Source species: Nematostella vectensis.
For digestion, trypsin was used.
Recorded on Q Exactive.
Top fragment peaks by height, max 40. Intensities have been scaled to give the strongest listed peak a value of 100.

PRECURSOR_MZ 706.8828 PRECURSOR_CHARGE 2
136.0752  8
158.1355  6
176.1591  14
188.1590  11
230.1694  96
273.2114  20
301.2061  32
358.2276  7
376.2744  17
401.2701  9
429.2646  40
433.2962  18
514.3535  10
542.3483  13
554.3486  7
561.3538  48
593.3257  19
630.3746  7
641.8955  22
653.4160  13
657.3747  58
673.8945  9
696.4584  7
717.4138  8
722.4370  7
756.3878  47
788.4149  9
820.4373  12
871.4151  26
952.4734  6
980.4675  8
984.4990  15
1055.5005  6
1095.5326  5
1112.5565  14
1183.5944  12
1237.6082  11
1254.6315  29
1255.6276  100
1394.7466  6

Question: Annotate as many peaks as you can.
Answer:
376.2744: y1 +K[TMT6plex]
433.2962: y2 +G
593.3257: y3 +C[Carbamidomethyl]
756.3878: y4 +Y
871.4151: y5 +D
984.4990: y6 +I
1112.5565: y7 +Q
301.2061: b1 +[TMT6plex]-A
429.2646: b2 +Q
542.3483: b3 +I
657.3747: b4 +D
820.4373: b5 +Y
980.4675: b6 +C[Carbamidomethyl]
1095.5326: y7-NH3
273.2114: a1
401.2701: a2
514.3535: a3
952.4734: a6
136.0752: imm(Y)
230.1694: intact tag

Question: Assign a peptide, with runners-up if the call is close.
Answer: [TMT6plex]-AQIDYC[Carbamidomethyl]GK[TMT6plex] (prob. 99%)

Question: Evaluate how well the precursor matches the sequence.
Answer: Theoretical m/z 706.8840; mass error -1.8 ppm.

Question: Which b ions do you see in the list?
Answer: b1, b2, b3, b4, b5 and b6.

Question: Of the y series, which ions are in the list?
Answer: y1, y2, y3, y4, y5, y6 and y7.

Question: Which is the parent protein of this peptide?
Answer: Small monomeric GTPase (NEMVEDRAFT_v1g217041, A7ST17), residues 40 to 47 (other genes whose proteins hold it: 1).